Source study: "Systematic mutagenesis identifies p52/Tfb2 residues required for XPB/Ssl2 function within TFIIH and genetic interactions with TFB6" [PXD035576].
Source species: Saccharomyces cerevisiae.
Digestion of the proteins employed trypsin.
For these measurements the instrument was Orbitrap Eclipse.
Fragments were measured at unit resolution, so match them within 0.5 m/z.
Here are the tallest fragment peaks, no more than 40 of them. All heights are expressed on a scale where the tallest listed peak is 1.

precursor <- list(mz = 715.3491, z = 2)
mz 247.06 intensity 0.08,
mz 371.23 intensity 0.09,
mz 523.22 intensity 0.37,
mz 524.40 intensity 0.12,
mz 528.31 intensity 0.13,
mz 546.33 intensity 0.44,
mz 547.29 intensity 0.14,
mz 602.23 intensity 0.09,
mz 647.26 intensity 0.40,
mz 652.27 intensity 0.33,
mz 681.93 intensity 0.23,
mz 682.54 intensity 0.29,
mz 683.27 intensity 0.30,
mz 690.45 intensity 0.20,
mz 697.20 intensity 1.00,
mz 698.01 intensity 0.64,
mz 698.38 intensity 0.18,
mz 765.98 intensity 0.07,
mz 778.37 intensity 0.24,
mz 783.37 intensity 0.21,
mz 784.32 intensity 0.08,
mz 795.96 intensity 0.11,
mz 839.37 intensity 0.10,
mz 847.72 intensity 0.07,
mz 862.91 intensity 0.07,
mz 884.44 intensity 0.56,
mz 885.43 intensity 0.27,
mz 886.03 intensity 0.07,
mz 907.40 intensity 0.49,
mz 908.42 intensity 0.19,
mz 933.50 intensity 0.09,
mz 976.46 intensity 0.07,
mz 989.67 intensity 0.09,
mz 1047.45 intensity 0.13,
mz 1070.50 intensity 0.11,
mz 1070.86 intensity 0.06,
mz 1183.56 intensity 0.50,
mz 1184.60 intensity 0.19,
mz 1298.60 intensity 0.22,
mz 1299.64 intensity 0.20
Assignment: ALPTYTMEYLDI (almost certain, 99%)
Molecular formula: C66H100N12O21S | Mass error: -0.7 ppm | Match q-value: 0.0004 | Protein match: U3 small nucleolar RNA-associated protein 8 (UTP8, P53276) | Protein positions: 702-713 | Residues whose order the peaks leave open: A1-T4
Marked peaks:
y2: 247.06
y4: 523.22
y4 iso1: 524.40
b5-H2O: 528.31
b5: 546.33
b5 iso1: 547.29
b6: 647.26
y5: 652.27
b7: 778.37
y6: 783.37
y6 iso1: 784.32
y7: 884.44
y7 iso1: 885.43
b8: 907.40
b8 iso1: 908.42
y8: 1047.45
b9: 1070.50
b10: 1183.56
b10 iso1: 1184.60
b11: 1298.60
b11 iso1: 1299.64